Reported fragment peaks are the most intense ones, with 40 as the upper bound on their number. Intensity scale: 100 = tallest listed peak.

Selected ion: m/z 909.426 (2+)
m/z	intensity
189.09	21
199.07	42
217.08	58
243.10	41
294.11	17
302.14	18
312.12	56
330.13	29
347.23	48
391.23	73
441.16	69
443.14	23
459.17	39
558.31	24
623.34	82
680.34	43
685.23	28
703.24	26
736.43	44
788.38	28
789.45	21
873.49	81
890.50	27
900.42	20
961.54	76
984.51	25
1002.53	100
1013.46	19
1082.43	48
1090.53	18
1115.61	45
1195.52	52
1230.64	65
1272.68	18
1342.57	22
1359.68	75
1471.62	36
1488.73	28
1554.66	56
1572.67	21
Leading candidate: (fo)-VDSEEDIEHIFETVK
Certainty: 80%
Runners-up: anything else, 20%
Fragment ions: int SE-CO (189.09) | int SE-H2O (199.07) | int SE (217.08) | b2+ (243.10) | a3+ (302.14) | b3-H2O+ (312.12) | b3+ (330.13) | y3+ (347.23) | b4-H2O+ (441.16) | b4+ (459.17) | y9++ (558.31) | y5+ (623.34) | y11++ (680.34) | b6-H2O+ (685.23) | b6+ (703.24) | y6+ (736.43) | y13++ (788.38) | y7+ (873.49) | p-H2O++ (900.42) | y8-H2O+ (984.51) | y8+ (1002.53) | b9+ (1082.43) | y9+ (1115.61) | b10+ (1195.52) | y10+ (1230.64) | b11+ (1342.57) | y11+ (1359.68) | b12+ (1471.62) | y12+ (1488.73) | b13-H2O+ (1554.66) | b13+ (1572.67)

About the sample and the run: Sample organism: Saccharomyces cerevisiae. The study asks whether structural motifs in yeast nucleoporins drive co-translational assembly of nuclear pore subcomplexes. Quantitative mass spectrometry of StrepII-tagged Nsp1 pull-downs compared complex composition between Nup57 wild-type and Nup57 mutant strains (alpha-beta domain deletion and CCS1 chimeras with Nup82). Conditions of this sample: material: affinity pull-down eluate. Proteins were subjected to digestion with trypsin. MS used: Orbitrap Fusion Lumos. Fragments with a clear isotope pattern were recalculated as singly charged ions.